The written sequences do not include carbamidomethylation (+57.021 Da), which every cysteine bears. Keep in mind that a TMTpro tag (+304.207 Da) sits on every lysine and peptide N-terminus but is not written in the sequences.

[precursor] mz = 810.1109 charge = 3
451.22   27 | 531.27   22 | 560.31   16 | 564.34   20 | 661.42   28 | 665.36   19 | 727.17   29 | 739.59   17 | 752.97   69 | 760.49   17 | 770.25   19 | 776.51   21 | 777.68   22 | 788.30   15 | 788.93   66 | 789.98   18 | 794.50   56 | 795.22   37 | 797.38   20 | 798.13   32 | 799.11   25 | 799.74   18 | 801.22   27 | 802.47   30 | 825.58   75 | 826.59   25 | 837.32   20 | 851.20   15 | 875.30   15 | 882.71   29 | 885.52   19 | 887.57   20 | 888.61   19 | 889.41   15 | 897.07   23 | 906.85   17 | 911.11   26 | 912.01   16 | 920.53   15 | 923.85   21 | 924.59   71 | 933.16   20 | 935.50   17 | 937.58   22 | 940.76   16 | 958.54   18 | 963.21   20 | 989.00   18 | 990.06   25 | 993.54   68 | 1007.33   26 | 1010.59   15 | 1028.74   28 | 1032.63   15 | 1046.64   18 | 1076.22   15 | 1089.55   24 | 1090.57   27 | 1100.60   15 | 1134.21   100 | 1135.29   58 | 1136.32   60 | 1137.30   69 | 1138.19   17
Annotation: 825.58: y4, 924.59: y5, 752.97: b10^2+, 802.47: b11^2+, 882.71: b12^2+, 727.17: y9^2+, 661.42: y8^2+, 451.22: y1, 826.59: y4 13C, 776.51: b4, 933.16: b13^2+, 564.34: y2, 665.36: y3, 958.54: b6-H2O
Plausible peptides: {"EQTLISMPYHVCTLK": 0.99}
Elemental formula: C96[13C]14H180N22[15N]4O30S2; Monoisotopic mass: 2427.3151 Da; Mass error: -1.7 ppm; Backbone bonds with an ion: 8 of 14; Observed mass: 2427.311 Da

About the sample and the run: The analysed material came from Homo sapiens. Sample details: strain: HEK293A; material: cells; extract: streptavidin pulldown of biotinylated proteins; multiplexed conditions: Galphaq(Q209L)-TurboID, Galphaq(wild type)-TurboID, TurboID-CaaX control. Digestion enzyme: trypsin. The measurements used Orbitrap Fusion as the mass spectrometer and CID for fragmentation. MS2 resolution: low (0.5 m/z tolerance).